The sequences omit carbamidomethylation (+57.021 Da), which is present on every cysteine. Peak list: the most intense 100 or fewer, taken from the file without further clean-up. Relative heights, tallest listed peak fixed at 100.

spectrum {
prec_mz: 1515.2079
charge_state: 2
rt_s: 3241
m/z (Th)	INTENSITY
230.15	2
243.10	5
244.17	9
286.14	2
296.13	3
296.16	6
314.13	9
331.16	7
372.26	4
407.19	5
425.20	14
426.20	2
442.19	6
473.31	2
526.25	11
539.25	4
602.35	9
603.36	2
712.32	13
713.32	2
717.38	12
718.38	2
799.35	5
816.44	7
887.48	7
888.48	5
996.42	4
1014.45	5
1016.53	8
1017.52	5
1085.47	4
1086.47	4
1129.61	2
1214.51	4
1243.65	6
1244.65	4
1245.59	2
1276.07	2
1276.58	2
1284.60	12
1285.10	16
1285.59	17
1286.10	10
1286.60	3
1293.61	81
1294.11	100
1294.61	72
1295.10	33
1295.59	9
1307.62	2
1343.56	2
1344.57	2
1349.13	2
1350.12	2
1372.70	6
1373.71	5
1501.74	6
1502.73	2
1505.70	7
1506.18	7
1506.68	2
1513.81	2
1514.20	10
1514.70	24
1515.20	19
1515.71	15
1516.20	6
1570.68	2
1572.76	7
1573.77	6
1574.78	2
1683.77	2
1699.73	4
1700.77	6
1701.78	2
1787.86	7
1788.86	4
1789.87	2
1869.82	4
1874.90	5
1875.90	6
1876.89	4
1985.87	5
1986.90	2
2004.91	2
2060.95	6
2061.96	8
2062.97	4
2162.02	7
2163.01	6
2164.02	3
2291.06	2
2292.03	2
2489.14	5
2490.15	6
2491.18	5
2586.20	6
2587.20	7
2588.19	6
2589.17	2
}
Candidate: PPTETGESSQAEENIEAVDETKPKESAR
Certainty: almost certain
Mods: none | Formula: C124H201N35O53 | Matched intensity: 19% | From protein: Neuromodulin (GAP43, P17677) | Organism: Homo sapiens | Specificity: one end was not made by the enzyme | Order taken from the database: P1-T3, G6-E7, S9-Q10, N14-I15, A17-V18, D19-K24, S26-R28
Marked peaks: 296.16 b3 +PPT, 425.20 b4 +E, 526.25 b5 +T, 712.32 b7 +GE, 799.35 b8 +S, 1014.45 b10 +SQ, 1085.47 b11 +A, 1214.51 b12 +E, 1343.56 b13 +E, 1570.68 b15 +NI, 1699.73 b16 +E, 1869.82 b18 +AV, 1284.60 b24++, 1349.13 b25++ +E, 407.19 b4-H2O, 996.42 b10-H2O, 1276.07 b24-NH3++, 1515.20 prec++, 286.14 int. AVD, 426.20 b4 iso1, 713.32 b7 iso1, 1086.47 b11 iso1, 1276.58 b24-NH3++ iso1, 1285.10 b24++ iso1, 1344.57 b13 iso1, 1515.71 prec++ iso1

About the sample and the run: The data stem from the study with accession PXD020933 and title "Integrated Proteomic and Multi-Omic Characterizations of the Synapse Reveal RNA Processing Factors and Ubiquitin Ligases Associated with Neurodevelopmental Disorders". Organisms in this study: Homo sapiens and Mus musculus. Sample details: strain: hiPSC-derived induced neurons; material: induced neurons; time: 3 weeks; extract: postsynaptic density fraction. Proteins were digested with trypsin. Instrument: Q Exactive (fragmentation by HCD).